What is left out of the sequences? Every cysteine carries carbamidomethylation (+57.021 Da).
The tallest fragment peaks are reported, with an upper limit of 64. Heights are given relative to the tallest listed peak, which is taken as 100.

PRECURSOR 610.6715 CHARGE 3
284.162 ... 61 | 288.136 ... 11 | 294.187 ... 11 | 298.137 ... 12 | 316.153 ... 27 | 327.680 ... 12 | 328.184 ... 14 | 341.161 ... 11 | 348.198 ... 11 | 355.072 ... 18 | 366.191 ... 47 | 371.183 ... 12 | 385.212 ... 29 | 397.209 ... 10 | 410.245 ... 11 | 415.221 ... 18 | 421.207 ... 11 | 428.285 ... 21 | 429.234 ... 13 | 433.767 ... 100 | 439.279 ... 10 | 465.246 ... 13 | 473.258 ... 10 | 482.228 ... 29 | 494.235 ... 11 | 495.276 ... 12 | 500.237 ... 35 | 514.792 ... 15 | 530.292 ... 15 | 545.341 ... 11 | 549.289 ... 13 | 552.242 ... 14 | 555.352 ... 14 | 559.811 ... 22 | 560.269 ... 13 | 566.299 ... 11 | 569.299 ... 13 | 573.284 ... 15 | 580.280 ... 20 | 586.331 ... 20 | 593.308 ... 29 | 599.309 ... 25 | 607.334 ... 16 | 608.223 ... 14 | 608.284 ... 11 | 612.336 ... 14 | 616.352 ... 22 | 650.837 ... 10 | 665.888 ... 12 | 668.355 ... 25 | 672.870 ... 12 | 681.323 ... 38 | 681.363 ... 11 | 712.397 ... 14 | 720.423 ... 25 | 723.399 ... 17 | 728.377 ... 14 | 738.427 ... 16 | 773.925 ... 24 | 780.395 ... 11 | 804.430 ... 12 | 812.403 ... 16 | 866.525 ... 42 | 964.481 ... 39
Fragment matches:
ion	m/z
b3	284.162
int(VTD)	316.153
b4	385.212
int(VVTD)	415.221
y4	428.285
y9++	433.767
int(DVIH)	465.246
b5-H2O	482.228
b5	500.237
y11++	559.811
b6	599.309
y12++	616.352
y13++	665.888
b7	712.397
y14++	723.399
y15++	773.925
y9	866.525
b9	964.481
Proposed peptide: (fo)-GVVTDVIHDPGRGAPLAK (possible, 40%)
Observed mass: 1828.993 Da

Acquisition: Sample species: Hordeum vulgare. Recorded for this sample: strain: Morex. Digested with trypsin. Instrument used: maXis.